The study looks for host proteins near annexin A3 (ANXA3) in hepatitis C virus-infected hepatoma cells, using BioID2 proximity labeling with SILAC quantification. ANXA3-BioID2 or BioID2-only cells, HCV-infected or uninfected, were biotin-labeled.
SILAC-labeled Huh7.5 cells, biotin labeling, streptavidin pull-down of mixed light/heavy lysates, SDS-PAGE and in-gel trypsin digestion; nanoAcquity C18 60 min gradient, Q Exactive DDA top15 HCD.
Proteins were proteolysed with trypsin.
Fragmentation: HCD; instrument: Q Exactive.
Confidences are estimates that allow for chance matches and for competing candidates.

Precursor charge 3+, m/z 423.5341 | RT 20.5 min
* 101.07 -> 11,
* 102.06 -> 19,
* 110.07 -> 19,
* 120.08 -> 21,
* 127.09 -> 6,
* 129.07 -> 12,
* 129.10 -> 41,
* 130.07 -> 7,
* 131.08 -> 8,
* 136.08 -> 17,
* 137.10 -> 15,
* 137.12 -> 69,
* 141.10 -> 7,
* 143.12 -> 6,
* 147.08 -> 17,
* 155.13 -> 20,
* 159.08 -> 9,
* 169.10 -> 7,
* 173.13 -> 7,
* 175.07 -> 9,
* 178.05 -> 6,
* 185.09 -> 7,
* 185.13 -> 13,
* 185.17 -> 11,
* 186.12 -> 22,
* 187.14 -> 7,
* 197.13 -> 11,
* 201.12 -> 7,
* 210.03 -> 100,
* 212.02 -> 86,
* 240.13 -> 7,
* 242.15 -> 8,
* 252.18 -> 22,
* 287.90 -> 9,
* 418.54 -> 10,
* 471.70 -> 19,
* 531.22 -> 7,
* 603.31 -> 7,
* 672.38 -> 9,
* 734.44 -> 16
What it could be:
1. NVIC[Carbamidomethyl]DK[Label:13C(6)15N(2)]C[Carbamidomethyl]EGR[Label:13C(6)15N(4)] [55%]
Neutral mass: 1267.580 Da
Fragment ions: imm(E) (102.06), y1 (185.13), a2 (186.12), y2 (242.15), y7^2+ (471.70), y4 (531.22)